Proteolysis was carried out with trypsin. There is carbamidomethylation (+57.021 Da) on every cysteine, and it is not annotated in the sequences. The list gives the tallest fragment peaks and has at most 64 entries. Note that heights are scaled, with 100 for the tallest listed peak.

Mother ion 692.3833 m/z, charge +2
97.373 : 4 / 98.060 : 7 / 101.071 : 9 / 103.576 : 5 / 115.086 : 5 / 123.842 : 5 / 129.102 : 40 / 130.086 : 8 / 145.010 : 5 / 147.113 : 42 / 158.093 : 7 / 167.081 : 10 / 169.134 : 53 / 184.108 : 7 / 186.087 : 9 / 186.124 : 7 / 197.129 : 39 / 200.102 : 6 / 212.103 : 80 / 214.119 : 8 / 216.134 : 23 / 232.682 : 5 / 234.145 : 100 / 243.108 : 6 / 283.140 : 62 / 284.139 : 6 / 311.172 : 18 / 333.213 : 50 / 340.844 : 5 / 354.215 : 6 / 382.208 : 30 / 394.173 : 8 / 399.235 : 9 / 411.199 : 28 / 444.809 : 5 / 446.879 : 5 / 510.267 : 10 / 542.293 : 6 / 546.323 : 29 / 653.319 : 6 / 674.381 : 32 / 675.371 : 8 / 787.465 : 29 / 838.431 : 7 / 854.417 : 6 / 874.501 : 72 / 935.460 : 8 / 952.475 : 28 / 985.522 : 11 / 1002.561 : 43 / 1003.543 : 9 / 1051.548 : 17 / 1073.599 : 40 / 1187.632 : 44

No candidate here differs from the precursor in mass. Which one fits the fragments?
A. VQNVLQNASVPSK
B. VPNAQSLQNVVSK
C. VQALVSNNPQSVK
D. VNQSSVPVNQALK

Final answer: B, VPNAQSLQNVVSK. Matched b and y ions stand at 2 for A, 17 for B, 3 for C and 2 for D.

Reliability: very strong, 99%
Matched peaks: imm(Q) at 101.071 | y1-H2O at 129.102 | y1-NH3 at 130.086 | y1 at 147.113 | NA-CO internal at 158.093 | a2 at 169.134 | PN-CO internal at 184.108 | NA internal at 186.087 | NV-CO internal at 186.124 | b2 at 197.129 | AQ internal at 200.102 | PN internal at 212.103 | NV internal at 214.119 | y2-H2O at 216.134 | y2 at 234.145 | QN internal at 243.108 | PNA internal at 283.140 | b3 at 311.172 | y3 at 333.213 | a4 at 354.215 | b4 at 382.208 | PNAQ internal at 411.199 | b5 at 510.267 | y5 at 546.323 | y6 at 674.381 | y7 at 787.465 | b8 at 838.431 | y8 at 874.501 | b9-NH3 at 935.460 | b9 at 952.475 | y9-NH3 at 985.522 | y9 at 1002.561 | b10 at 1051.548 | y10 at 1073.599 | y11 at 1187.632